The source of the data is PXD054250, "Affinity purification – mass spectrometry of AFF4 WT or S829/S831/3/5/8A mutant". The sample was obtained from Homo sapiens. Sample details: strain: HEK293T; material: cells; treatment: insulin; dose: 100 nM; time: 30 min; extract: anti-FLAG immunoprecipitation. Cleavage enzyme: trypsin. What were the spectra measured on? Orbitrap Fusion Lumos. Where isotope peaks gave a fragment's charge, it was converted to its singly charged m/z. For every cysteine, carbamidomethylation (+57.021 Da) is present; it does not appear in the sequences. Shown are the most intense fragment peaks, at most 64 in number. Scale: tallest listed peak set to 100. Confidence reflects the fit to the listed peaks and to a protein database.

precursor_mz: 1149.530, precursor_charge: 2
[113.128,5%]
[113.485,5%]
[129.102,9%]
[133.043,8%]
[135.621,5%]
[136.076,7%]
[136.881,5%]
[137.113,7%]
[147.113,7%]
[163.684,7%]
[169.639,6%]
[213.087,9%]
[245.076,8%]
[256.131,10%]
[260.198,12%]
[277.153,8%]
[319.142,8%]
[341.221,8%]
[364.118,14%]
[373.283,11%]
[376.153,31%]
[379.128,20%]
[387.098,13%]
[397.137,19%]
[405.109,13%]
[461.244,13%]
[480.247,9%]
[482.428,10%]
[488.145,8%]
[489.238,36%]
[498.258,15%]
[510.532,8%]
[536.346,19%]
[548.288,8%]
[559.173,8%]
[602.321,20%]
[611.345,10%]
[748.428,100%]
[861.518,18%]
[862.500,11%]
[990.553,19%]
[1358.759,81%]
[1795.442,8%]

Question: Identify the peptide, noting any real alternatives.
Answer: EDCTASM[+15.9949]EPSAIELPDYLIK (prob. 99%)

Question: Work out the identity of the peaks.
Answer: y1-H2O 129.102 | imm C(cam) 133.043 | imm Y 136.076 | y1 147.113 | internal PD 213.087 | b2 245.076 | internal PSA 256.131 | y2 260.198 | internal YL 277.153 | internal SM[+15.9949]E 364.118 | y3 373.283 | internal PDY 376.153 | b3-H2O 387.098 | b3 405.109 | b4-H2O 488.145 | internal LPDY 489.238 | internal PSAIE 498.258 | y4 536.346 | internal PDYLI 602.321 | internal PSAIEL 611.345 | y6 748.428 | y7 861.518 | y8 990.553 | y12 1358.759